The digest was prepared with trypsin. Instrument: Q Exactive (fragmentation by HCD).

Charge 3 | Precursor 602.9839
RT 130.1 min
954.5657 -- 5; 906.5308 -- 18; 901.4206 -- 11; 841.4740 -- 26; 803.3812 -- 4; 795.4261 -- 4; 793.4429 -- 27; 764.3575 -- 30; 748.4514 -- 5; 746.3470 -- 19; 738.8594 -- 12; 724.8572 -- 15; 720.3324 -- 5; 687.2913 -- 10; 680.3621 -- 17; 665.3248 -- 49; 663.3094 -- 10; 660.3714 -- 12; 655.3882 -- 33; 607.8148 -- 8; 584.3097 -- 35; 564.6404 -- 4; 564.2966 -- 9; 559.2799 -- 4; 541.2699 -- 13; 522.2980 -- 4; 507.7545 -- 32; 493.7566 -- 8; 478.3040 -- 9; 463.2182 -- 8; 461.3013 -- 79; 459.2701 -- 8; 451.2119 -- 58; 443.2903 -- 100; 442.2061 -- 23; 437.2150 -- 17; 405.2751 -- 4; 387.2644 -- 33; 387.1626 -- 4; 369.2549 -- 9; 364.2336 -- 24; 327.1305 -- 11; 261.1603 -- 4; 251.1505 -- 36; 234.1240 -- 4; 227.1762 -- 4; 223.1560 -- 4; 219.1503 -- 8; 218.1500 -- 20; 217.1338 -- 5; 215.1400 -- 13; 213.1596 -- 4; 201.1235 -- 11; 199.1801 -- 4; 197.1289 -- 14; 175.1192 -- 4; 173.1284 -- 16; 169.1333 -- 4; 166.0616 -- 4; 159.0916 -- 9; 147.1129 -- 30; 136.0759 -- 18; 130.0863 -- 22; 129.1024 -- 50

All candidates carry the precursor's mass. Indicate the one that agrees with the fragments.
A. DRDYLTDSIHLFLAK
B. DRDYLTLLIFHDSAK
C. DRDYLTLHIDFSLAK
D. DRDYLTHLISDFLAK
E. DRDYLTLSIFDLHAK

Pick D, DRDYLTHLISDFLAK. b and y ions that find a matching peak: 9 for A, 6 for B, 11 for C, 17 for D and 6 for E.

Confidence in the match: near certain
Labelled peaks: 129.1024 [y1-H2O+], 130.0863 [y1-NH3+], 136.0759 [imm(Y)], 147.1129 [y1+], 201.1235 [y2-NH3+], 218.1500 [y2+], 364.2336 [HLI internal], 387.1626 [b3+], 442.2061 [b7-H2O++], 451.2119 [b7++], 463.2182 [ISDF internal], 478.3040 [y4+], 507.7545 [b8++], 522.2980 [y9++], 564.2966 [b9++], 564.6404 [y14+++], 607.8148 [b10++], 663.3094 [b5+], 665.3248 [b11++], 680.3621 [y6+], 738.8594 [b12++], 746.3470 [b6-H2O+], 764.3575 [b6+], 793.4429 [y7+], 901.4206 [b7+], 906.5308 [y8+]